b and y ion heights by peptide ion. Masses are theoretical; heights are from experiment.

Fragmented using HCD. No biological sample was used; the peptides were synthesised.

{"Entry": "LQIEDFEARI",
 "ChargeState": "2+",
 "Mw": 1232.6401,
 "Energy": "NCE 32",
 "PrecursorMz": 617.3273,
 "peaks": {"132.102": [8, "y_1"],"242.150": [582, "b_2"],"288.203": [27, "y_2"],"318.179": [9, "y_5 2+"],"355.234": [40, "b_3"],"359.240": [129, "y_3"],"488.283": [67, "y_4"],"551.780": [114, "b_9 2+"],"635.351": [229, "y_5"],"750.378": [284, "y_6"],"879.421": [635, "y_7"],"992.505": [999, "y_8"],"1102.553": [13, "b_9"],"1120.563": [34, "y_9"]}}

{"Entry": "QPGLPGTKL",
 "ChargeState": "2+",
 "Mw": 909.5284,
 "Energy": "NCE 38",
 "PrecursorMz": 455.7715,
 "peaks": {"132.102": [118, "y_1"],"226.119": [30, "b_2"],"258.163": [147, "y_5 2+"],"260.197": [485, "y_2"],"283.140": [18, "b_3"],"361.245": [127, "y_3"],"390.224": [150, "b_8 2+"],"418.266": [195, "y_4"],"515.319": [999, "y_5"],"628.403": [19, "y_6"],"685.424": [63, "y_7"],"779.441": [31, "b_8"],"782.477": [18, "y_8"]}}

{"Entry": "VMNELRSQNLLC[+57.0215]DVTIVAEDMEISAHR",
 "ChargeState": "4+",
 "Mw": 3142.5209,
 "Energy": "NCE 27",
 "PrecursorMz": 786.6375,
 "peaks": {"175.119": [225, "y_1"],"231.116": [383, "b_2"],"312.178": [150, "y_2"],"345.159": [88, "b_3"],"383.215": [143, "y_3"],"470.247": [444, "y_4"],"474.202": [128, "b_4"],"479.742": [52, "b_8 2+"],"536.764": [557, "b_9 2+"],"579.764": [163, "y_10 2+"],"583.331": [243, "y_5"],"587.286": [43, "b_5"],"593.306": [590, "b_10 2+"],"615.954": [231, "y_16 3+"],"629.298": [265, "y_11 2+"],"649.848": [127, "b_11 2+"],"685.840": [165, "y_12 2+"],"691.343": [32, "y_18 3+"],"712.374": [189, "y_6"],"729.863": [39, "b_12 2+"],"736.364": [422, "y_13 2+"],"743.387": [135, "b_6"],"785.898": [173, "y_14 2+"],"830.419": [90, "b_7"],"843.412": [517, "y_15 2+"],"843.414": [517, "y_7"],"853.088": [67, "y_22 3+"],"887.435": [68, "b_15 2+"],"890.783": [130, "y_23 3+"],"923.427": [999, "y_16 2+"],"958.441": [375, "y_8"],"971.811": [561, "y_25 3+"],"979.969": [358, "y_17 2+"],"993.511": [55, "b_17 2+"],"1015.491": [139, "y_26 3+"],"1029.030": [90, "b_18 2+"],"1036.511": [36, "y_18 2+"],"1072.520": [224, "b_9"],"1087.484": [435, "y_9"],"1093.533": [45, "y_19 2+"],"1093.551": [45, "b_19 2+"],"1158.521": [834, "y_10"],"1185.604": [308, "b_10"],"1257.589": [664, "y_11"],"1298.688": [173, "b_11"],"1370.673": [101, "y_12"],"1471.721": [164, "y_13"],"1573.746": [39, "b_13"]}}